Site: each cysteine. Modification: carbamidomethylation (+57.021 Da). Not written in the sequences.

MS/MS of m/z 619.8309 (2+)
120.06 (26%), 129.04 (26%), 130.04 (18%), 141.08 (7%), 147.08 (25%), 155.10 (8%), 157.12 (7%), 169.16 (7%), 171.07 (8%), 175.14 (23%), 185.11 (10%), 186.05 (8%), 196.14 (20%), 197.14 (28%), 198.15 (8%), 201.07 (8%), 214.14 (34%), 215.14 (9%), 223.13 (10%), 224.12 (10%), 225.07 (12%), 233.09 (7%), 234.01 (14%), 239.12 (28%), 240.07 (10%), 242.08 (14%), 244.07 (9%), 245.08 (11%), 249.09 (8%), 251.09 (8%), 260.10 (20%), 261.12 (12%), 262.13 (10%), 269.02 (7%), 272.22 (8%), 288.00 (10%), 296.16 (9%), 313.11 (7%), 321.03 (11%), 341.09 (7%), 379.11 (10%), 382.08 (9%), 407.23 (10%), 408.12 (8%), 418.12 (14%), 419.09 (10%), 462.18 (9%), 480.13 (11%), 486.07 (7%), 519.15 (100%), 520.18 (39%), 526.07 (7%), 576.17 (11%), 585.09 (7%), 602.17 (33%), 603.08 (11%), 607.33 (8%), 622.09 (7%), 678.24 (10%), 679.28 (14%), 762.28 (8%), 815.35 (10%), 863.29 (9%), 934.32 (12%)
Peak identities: immonium F = 120.06; y_1-H2O = 129.04; y_1 = 147.08; a_2 = 214.14; b_2-NH3 = 225.07; b_2 = 242.08; y_2 = 260.10; b_3-NH3 = 296.16; b_3 = 313.11; y_3 = 407.23; y_4-NH3 = 519.15; y_4-NH3 13C = 520.18; y_5 = 607.33; y_6 = 678.24; b_8-NH3 = 815.35
Best match: QLATM[+15.9949]AAEFIK
Probability correct: 0.99
Other contenders: none
Modifications: oxidation on M5
Theoretical neutral mass: 1237.6377 Da
Precursor error: +7.7 ppm
Intensity explained: 39%
Backbone bonds with an ion: 7 of 10
Source protein: Peptidase B (pepB, Q9KTX5)
Position in protein: 125-135

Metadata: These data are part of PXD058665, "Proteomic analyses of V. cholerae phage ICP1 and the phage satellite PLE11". The study's record names Vibrio cholerae O1 biovar El Tor str. N16961 and Vibrio phage ICP1_2006_E. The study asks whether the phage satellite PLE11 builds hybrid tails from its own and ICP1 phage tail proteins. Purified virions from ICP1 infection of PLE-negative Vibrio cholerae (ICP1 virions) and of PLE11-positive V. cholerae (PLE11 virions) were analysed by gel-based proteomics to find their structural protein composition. Sample details: strain: ICP1_2006_Dha_E deltaCRISPR deltacas2-3; material: purified ICP1 virions; genotype: PLE-negative host; treatment: infection with ICP1_2006_Dha_E deltaCRISPR deltacas2-3 at MOI 2.5. Protein digestion was performed with trypsin. The peptide ions were fragmented by HCD; the mass spectrometer was Orbitrap Fusion Lumos. MS2 resolution: low (0.5 m/z tolerance).